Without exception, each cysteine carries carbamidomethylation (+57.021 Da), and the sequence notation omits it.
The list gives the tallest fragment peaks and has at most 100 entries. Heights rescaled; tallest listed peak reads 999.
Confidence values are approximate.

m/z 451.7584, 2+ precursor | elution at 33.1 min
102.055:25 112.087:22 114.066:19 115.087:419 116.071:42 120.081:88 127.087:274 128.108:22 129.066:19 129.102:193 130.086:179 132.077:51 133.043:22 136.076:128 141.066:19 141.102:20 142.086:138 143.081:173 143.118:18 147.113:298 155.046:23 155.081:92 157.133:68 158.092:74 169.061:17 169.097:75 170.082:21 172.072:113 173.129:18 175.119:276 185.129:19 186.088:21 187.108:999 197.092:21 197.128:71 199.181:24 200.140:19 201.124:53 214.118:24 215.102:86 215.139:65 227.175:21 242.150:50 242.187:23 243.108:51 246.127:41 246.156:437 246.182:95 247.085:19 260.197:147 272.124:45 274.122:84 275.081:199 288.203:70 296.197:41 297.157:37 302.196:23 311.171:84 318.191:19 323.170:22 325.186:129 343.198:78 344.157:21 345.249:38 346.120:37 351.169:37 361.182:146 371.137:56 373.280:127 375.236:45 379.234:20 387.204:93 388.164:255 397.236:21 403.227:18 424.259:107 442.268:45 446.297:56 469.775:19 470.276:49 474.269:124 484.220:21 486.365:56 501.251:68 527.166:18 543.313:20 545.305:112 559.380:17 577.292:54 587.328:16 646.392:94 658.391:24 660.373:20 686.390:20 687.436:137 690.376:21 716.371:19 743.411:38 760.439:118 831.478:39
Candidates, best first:
1. AANCLLLK (prob. 99%)
Molecular formula: C39H71N11O11S; Matched intensity: 29%; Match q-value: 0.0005
Fragment ions: 115.087 -> a2, 129.102 -> y1-H2O, 130.086 -> y1-NH3, 133.043 -> immonium C(cam), 143.081 -> b2, 147.113 -> y1, 242.187 -> y2-H2O, 260.197 -> y2, 346.120 -> internal ANC, 373.280 -> y3, 387.204 -> internal CLL, 388.164 -> internal NCL, 486.365 -> y4, 501.251 -> internal NCLL, 646.392 -> y5, 743.411 -> y6-NH3, 760.439 -> y6, 831.478 -> y7
Another precursor seems to contribute: DVGAITVVK [z=2] - 215.102 -> b2, 246.182 -> y2, 272.124 -> b3, 345.249 -> y3, 446.297 -> y4, 559.380 -> y5, 687.436 -> y7

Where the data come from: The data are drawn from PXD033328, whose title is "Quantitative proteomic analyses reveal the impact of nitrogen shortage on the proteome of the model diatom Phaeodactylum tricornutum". Organism: Phaeodactylum tricornutum. Sample details: strain: Pt1 CCMP2561; material: cells; time: 7 days. Digestion was done with trypsin. Note that the data were acquired on Q Exactive HF with HCD fragmentation.